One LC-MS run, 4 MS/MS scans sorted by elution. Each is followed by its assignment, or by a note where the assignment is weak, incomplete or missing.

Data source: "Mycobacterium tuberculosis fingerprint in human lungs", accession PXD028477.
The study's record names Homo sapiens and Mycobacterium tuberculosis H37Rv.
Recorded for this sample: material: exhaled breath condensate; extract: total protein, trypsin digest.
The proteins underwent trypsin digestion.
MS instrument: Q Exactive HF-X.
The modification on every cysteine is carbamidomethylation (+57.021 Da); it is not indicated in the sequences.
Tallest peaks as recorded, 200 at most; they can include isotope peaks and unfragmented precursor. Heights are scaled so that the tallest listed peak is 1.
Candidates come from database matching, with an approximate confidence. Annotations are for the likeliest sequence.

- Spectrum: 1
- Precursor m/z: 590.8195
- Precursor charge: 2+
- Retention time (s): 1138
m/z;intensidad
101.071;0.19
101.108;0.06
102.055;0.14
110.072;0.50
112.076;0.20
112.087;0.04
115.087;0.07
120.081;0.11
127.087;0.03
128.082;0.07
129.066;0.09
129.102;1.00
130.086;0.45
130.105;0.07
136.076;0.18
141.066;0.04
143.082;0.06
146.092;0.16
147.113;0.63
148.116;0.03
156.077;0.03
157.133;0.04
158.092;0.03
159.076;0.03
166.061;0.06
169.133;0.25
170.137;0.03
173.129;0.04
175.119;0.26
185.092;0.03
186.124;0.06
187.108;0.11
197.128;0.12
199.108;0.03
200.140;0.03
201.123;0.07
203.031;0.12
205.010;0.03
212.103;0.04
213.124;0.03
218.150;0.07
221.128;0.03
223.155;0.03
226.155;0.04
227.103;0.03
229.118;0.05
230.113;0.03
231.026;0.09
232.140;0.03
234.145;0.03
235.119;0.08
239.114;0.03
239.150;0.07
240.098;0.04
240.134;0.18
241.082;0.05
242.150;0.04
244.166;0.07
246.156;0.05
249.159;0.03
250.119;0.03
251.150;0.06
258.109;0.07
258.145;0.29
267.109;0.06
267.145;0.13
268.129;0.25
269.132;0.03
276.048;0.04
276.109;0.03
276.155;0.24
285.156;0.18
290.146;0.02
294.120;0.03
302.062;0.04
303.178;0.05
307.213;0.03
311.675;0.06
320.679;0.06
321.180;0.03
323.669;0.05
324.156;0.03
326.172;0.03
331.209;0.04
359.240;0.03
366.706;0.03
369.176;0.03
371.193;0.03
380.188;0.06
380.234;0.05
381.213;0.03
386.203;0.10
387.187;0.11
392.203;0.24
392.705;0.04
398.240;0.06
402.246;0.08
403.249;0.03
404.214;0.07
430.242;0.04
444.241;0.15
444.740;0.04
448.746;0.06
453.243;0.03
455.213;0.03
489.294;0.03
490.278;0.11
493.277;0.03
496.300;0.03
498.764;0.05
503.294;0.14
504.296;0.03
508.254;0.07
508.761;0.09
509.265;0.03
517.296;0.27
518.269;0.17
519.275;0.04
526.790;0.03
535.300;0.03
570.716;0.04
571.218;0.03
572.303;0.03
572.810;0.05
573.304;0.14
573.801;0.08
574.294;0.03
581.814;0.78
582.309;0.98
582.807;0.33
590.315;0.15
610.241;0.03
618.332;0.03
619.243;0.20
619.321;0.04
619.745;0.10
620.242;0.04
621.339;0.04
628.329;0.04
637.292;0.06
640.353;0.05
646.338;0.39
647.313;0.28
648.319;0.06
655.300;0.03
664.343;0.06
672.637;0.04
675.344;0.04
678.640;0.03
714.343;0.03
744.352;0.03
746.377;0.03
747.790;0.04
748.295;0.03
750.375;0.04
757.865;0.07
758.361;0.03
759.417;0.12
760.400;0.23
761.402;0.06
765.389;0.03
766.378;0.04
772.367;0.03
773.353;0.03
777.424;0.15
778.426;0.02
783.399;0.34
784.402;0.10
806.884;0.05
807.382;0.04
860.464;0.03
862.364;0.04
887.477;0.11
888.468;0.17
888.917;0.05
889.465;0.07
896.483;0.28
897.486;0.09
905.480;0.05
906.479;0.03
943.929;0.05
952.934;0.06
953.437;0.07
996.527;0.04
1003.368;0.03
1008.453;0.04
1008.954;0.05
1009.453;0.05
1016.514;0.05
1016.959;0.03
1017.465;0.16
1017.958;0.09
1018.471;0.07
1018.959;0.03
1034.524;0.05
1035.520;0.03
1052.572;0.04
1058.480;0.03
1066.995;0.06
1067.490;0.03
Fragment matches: 129.10 y1-H2O; 582.31 precursor-NH3^2+; 581.81 precursor-H2O^2+; 147.11 y1; 110.07 imm. H; 130.09 y1-NH3; 646.34 y5; 783.40 y6; 582.81 precursor-NH3^2+ M+1; 258.15 y2-H2O; 647.31 b5-NH3; 896.48 y7; 517.30 y4; 268.13 b2-NH3; 276.16 y2; 392.20 y6^2+; 760.40 b6-NH3; 101.07 a1; 285.16 b2; 518.27 b4-NH3; 777.42 b6; 444.24 b7-H2O^2+; 102.06 imm. E; 267.15 b2-H2O; 759.42 b6-H2O; 387.19 y3-NH3; 887.48 b7-H2O; 784.40 y6 M+1; 386.20 y3-H2O; 508.76 b8-H2O^2+; 897.49 y7 M+1; 404.21 y3; 258.11 QE internal; 130.11 y1-H2O M+1; 508.25 HELQ internal; 648.32 b5-NH3 M+1; 448.75 y7^2+; 267.11 HE internal; 398.24 b3; 761.40 b6-NH3 M+1; 664.34 b5; 101.11 imm. K; 251.15 LH internal; 1034.52 b8; 1016.51 b8-H2O; 905.48 b7; 628.33 y5-H2O; 392.71 y6^2+ M+1; 1052.57 y8; 242.15 LQ internal; 444.74 b7-H2O^2+ M+1; 519.28 b4-NH3 M+1; 766.38 y6-NH3; 240.10 QE-H2O internal; 765.39 y6-H2O; 223.16 LH-CO internal; 509.27 b8-H2O^2+ M+1; 526.79 y8^2+; 906.48 b7 M+1; 493.28 LHEL internal; 1035.52 b8 M+1; 381.21 b3-NH3; 239.11 HE-CO internal; 371.19 ELQ internal; 148.12 y1 M+1; 453.24 b7^2+; 230.11 QE-CO internal; 269.13 b2-NH3 M+1; 535.30 b4; 778.43 b6 M+1
Assignment: QK[+27.9949]LHELQEK (good)
Modifications: formylation on K2 | Formula: C51H85N15O17 | Backbone bonds with an ion: 8 of 8 | Protein's organism: Homo sapiens

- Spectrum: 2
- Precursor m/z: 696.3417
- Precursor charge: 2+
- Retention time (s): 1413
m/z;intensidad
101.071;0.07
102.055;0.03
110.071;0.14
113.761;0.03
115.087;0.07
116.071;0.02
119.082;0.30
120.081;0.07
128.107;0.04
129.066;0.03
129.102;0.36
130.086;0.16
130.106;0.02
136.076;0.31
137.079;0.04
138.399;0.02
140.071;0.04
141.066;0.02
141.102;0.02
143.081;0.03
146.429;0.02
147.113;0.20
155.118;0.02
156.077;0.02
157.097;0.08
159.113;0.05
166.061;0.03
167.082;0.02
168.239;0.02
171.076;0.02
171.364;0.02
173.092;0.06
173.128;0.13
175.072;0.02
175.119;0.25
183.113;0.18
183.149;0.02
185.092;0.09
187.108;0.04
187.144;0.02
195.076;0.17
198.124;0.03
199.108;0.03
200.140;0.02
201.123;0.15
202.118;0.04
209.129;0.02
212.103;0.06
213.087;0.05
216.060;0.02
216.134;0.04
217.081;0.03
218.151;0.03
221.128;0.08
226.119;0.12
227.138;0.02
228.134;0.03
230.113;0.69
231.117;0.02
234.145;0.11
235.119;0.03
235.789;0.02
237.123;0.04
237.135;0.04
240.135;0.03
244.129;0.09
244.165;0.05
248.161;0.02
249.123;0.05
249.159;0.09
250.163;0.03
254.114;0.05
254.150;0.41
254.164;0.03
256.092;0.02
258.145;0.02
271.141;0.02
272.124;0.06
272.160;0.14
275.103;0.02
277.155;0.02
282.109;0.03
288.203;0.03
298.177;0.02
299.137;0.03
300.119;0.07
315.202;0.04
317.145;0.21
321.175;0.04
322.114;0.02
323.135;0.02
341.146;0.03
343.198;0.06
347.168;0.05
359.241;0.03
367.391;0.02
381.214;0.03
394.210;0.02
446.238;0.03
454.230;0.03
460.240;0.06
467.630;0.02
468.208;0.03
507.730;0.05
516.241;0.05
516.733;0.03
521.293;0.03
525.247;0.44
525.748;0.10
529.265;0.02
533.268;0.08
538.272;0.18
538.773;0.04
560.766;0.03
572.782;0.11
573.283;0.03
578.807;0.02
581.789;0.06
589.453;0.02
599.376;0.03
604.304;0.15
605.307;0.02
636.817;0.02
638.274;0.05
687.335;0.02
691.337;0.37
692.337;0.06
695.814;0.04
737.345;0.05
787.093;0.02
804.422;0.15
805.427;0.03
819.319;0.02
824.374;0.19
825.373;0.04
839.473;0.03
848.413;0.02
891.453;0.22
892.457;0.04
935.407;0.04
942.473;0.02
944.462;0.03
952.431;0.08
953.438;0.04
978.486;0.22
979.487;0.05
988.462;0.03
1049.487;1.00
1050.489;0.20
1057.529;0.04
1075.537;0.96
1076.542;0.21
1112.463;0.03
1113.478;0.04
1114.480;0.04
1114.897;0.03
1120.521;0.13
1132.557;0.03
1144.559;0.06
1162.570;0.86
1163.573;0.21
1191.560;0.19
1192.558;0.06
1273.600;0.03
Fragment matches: 1075.54 y11; 1162.57 y12; 230.11 b2; 254.15 LSA-H2O internal; 691.34 y7; 129.10 VG-CO internal; 175.12 y1; 978.49 y10; 891.45 y9; 1076.54 y11 M+1; 317.15 b3; 1163.57 y12 M+1; 183.11 SL-H2O internal; 538.27 y11^2+; 804.42 y8; 604.30 y6; 201.12 SL internal; 272.16 LSA internal; 173.13 SL-CO internal; 226.12 SVG-H2O internal; 572.78 y12-H2O^2+; 185.09 SP internal; 244.13 SVG internal; 533.27 y5; 157.10 VG internal; 101.07 imm. Q; 300.12 b3-NH3; 692.34 y7 M+1; 272.12 SPS internal; 212.10 b2-H2O; 1144.56 y12-H2O; 581.79 y12^2+; 979.49 y10 M+1; 347.17 y3; 516.24 y5-NH3; 254.11 SPS-H2O internal; 213.09 b2-NH3; 159.11 SV-CO internal; 1057.53 y11-H2O; 538.77 y11^2+ M+1; 187.11 SV internal; 202.12 a2; 892.46 y9 M+1; 805.43 y8 M+1; 573.28 y12-H2O^2+ M+1; 446.24 y4; 299.14 b3-H2O; 240.14 ASV-H2O internal; 1273.60 y13-NH3; 687.34 precursor-H2O^2+; 231.12 b2 M+1; 175.07 SS internal; 605.31 y6 M+1; 258.15 ASV internal; 636.82 y13-H2O^2+; 130.11 VG-CO internal M+1; 529.27 y11-H2O^2+; 167.08 SP-H2O internal
Assignment: TQSPSSLSASVGDR (firm)
Modifications: none | Formula: C55H94N18O24 | Backbone bonds with an ion: 11 of 13 | Specificity: one end was not made by the enzyme

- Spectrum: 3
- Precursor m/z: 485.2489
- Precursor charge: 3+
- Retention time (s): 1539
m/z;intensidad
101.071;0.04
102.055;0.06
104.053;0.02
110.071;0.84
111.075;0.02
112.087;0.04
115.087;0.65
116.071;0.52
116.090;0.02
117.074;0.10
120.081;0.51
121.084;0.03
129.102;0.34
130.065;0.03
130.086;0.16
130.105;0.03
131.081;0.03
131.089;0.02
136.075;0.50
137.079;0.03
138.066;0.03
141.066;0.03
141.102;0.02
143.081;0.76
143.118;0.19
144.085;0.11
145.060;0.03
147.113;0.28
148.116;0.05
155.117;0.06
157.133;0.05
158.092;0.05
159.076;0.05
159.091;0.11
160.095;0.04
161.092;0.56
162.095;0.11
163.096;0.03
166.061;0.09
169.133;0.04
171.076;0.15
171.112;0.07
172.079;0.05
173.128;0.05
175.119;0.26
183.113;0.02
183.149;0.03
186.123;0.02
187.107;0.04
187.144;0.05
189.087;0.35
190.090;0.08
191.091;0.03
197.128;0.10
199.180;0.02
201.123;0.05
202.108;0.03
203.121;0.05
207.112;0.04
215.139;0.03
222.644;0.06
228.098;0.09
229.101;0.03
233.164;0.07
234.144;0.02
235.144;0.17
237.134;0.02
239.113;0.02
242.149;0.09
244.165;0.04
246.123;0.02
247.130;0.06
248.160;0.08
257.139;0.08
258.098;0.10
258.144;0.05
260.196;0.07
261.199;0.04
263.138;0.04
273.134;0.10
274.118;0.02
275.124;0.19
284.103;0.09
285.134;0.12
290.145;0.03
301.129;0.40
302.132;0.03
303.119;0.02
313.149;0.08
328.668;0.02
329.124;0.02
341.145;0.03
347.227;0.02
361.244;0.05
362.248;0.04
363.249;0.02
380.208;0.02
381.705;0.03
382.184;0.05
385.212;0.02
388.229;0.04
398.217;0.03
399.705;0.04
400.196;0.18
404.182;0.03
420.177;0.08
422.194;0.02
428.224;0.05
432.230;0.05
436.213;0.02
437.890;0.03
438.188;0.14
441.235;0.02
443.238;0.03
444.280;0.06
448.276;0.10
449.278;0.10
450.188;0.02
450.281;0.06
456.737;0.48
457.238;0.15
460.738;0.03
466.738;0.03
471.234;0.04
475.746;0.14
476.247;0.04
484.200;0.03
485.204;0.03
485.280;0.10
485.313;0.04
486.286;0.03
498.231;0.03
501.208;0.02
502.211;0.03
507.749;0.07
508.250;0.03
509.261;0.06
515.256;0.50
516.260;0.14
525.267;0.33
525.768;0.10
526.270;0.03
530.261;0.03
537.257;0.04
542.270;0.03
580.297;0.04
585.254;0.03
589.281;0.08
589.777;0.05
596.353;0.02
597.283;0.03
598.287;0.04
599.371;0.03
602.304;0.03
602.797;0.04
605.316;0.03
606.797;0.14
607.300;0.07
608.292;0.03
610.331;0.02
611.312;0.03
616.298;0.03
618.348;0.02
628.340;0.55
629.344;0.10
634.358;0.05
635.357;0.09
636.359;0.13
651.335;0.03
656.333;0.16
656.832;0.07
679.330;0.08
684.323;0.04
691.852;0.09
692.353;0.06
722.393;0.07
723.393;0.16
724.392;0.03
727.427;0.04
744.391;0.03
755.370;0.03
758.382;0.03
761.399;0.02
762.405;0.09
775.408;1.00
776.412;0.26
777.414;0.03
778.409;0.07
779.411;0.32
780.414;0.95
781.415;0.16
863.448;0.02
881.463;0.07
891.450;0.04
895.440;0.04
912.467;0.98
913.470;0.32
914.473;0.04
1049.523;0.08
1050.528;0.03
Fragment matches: 775.41 y7; 912.47 y8; 110.07 imm. H; 143.08 b2; 115.09 a2; 628.34 y6; 120.08 imm. F; 136.08 imm. Y; 515.26 y5; 456.74 y8^2+; 301.13 YH internal; 525.27 y9^2+; 913.47 y8 M+1; 175.12 y1; 776.41 y7 M+1; 143.12 AV-CO internal; 275.12 HH internal; 400.20 VYH internal; 235.14 VY-CO internal; 656.33 y11^2+; 457.24 y8^2+ M+1; 606.80 y10^2+; 516.26 y5 M+1; 438.19 YHH internal; 285.13 HF internal; 144.09 b2 M+1; 629.34 y6 M+1; 273.13 YH-CO internal; 525.77 y9^2+ M+1; 691.85 y12^2+; 242.15 b3; 257.14 HF-CO internal; 1049.52 y9; 679.33 b6; 607.30 y10^2+ M+1; 656.83 y11^2+ M+1; 171.11 AV internal; 247.13 HH-CO internal; 692.35 y12^2+ M+1; 173.13 IS-CO internal; 428.22 y4; 201.12 IS internal; 158.09 y1-NH3; 263.14 VY internal; 914.47 y8 M+2; 112.09 imm. R-NH3; 471.23 AVYH internal; 598.29 y10-NH3^2+; 895.44 y8-NH3; 537.26 VYHH internal; 1050.53 y9 M+1; 651.34 a6; 341.15 SD[-18.0106]GV internal; 121.08 imm. F M+1; 302.13 YH internal M+1; 777.41 y7 M+2; 542.27 b5; 758.38 y7-NH3; 585.25 YHHF internal; 398.22 HFI internal; 437.89 y11^3+; 498.23 y5-NH3; 137.08 imm. Y M+1; 526.27 y9^2+ M+2; 611.31 y6-NH3; 111.08 imm. H M+1; 610.33 y6-H2O; 183.11 IS-H2O internal; 422.19 HHF internal; 116.09 a2 M+1
Assignment: AAVYHHFISD[-18.0106]GVR (fair) or AAVYHHFIS[-18.0106]DGVR (speculative)
The doubt is over which residue is modified.
Protein's organism: Homo sapiens

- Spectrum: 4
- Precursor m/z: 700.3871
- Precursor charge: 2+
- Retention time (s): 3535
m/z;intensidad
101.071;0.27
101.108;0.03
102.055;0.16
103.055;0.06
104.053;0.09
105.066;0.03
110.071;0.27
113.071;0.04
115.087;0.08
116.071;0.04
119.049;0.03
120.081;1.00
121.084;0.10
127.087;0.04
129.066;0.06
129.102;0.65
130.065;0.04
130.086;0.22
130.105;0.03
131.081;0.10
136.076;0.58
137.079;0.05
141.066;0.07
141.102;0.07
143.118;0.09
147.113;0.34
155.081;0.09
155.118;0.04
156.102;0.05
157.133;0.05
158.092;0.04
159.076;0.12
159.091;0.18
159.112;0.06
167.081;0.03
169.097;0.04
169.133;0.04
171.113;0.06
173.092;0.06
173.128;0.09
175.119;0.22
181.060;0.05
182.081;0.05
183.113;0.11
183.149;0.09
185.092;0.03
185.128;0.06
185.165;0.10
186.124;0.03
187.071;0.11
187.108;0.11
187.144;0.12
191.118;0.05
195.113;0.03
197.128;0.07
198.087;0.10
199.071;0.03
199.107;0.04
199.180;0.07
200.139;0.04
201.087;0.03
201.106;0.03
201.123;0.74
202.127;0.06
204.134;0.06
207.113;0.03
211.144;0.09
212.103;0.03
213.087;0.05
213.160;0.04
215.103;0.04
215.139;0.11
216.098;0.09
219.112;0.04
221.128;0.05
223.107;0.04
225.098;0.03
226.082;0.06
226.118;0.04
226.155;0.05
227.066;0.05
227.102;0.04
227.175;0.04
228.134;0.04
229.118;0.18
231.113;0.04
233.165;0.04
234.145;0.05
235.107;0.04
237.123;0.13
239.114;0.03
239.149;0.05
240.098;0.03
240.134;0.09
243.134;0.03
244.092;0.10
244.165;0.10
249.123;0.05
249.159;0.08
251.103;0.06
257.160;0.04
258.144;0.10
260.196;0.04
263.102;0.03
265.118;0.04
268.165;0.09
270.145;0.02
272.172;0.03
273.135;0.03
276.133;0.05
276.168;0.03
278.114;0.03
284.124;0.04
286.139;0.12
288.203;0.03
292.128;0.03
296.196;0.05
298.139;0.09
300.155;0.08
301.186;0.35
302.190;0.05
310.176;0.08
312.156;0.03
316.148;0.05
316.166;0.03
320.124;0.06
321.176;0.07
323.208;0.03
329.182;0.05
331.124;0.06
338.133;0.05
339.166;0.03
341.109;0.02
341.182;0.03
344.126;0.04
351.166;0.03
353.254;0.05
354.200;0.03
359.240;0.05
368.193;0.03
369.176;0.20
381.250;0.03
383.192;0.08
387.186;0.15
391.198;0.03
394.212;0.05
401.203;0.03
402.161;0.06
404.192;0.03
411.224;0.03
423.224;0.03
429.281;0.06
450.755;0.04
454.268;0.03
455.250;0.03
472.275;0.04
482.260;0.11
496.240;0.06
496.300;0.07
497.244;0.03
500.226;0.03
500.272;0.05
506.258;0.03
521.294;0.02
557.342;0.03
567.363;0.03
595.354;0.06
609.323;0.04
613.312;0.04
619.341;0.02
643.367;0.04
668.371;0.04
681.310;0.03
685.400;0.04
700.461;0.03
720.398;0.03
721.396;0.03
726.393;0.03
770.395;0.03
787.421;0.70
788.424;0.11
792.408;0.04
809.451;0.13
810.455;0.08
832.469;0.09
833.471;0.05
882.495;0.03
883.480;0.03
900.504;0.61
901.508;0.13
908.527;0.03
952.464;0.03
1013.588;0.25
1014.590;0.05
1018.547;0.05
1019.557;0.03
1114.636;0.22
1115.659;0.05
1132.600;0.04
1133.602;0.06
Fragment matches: 120.08 imm. F; 787.42 y7; 900.50 y8; 110.07 imm. H; 1013.59 y9; 1114.64 y10; 175.12 y1; 369.18 b4-H2O; 387.19 b4; 901.51 y8 M+1; 159.08 a2; 286.14 b3; 788.42 y7 M+1; 187.07 b2; 482.26 b5-H2O; 121.08 imm. F M+1; 258.14 a3; 298.14 DVT-H2O internal; 496.30 y4; 1014.59 y9 M+1; 359.24 y3; 394.21 y7^2+; 500.27 b5; 316.15 DVT internal; 158.09 y1-NH3; 472.28 a5; 450.76 y8^2+; 643.37 y5; 883.48 y8-NH3; 288.20 y2; 292.13 SGF internal; 770.40 y7-NH3; 882.50 y8-H2O
Assignment: ADVTLLSGFHALR (firm)
Modifications: none | Formula: C63H102N18O18 | Backbone bonds with an ion: 10 of 12 | Specificity: one end was not made by the enzyme